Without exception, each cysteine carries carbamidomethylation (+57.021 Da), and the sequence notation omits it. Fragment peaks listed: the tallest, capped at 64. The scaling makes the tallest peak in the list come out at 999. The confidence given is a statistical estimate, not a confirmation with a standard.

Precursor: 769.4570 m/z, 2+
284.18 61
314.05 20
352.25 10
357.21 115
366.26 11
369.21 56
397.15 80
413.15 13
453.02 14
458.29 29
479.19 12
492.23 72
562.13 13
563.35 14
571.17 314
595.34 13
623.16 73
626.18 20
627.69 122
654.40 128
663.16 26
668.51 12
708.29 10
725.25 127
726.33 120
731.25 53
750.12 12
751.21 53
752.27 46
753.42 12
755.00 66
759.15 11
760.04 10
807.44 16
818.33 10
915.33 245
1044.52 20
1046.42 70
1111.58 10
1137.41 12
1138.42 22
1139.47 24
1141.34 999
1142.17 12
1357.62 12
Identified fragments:
- 284.18: b3
- 357.21: y7-H2O++
- 369.21: a4
- 397.15: b4
- 458.29: y9++
- 492.23: y4
- 571.17: y11++
- 623.16: b6
- 627.69: y12++
- 654.40: y13-H2O++
- 663.16: y13++
- 731.25: y7
- 915.33: y9
- 1046.42: b11
- 1141.34: y11
- 1142.17: y11 isotope
Sequence: VLALPEPSPAAPTLR[+6.0201] (0.99)
Chemical formula: C64[13C]6H118N18O20; Calculated mass: 1536.8971 Da; Precursor mass error: +1.5 ppm; Intensity explained: 77%; Backbone bonds with an ion: 6 of 14; Taxon: Mus musculus; Stretches of unproven order: V1-L2, P5-E6, P7-S8, P9-A11, P12-R15

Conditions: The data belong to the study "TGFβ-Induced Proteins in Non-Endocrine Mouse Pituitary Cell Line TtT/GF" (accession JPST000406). The sample was obtained from Mus musculus. Sample details: strain: TtT/GF; material: cultured cells; silac mix: vehicle (light) and TGFβ (heavy); fraction: fraction 14. Proteins were proteolysed with trypsin. Which instrument? LTQ Orbitrap. Fragment m/z values are accurate only to about 0.5.